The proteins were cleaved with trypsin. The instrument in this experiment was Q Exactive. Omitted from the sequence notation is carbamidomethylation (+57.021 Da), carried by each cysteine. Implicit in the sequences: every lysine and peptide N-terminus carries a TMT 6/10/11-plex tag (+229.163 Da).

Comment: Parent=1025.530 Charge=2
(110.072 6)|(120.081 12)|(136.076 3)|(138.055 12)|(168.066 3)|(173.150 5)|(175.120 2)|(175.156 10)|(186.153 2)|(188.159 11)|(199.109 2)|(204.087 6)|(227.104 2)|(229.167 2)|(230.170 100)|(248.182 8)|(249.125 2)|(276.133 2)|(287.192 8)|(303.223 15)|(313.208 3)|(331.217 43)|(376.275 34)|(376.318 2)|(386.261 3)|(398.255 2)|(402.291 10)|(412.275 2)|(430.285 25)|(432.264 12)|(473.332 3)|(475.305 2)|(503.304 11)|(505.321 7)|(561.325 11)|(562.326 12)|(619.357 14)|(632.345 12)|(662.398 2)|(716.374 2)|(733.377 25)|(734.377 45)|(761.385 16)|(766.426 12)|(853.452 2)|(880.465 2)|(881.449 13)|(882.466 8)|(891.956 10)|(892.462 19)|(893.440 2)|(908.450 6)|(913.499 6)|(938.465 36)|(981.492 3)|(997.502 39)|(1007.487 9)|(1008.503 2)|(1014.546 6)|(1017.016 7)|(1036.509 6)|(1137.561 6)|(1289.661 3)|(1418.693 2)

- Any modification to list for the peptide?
  No modifications to list.

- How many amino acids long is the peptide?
  Peptide length = 13 residues.

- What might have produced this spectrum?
  TTAEEFQTFFNEK
Reliability: 0.99

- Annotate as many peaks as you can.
  230.170: whole tag
331.217: b1
997.502: y6-NH3
376.275: y1
761.385: b5
303.223: a1
619.357: y3
120.081: Imm-F
632.345: b4
766.426: y4
432.264: b2
503.304: b3
505.321: y2
1017.016: parent-NH3²⁺
913.499: y5
1036.509: b7
908.450: b6
1014.546: y6
1137.561: b8
1289.661: y8
1418.693: y9
475.305: a3
880.465: a6

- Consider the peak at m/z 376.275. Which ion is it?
  It is y1 at m/z 376.275: the last residue (K), charge 1+.

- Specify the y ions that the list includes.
  y1, y2, y3, y4, y5, y6, y8 and y9.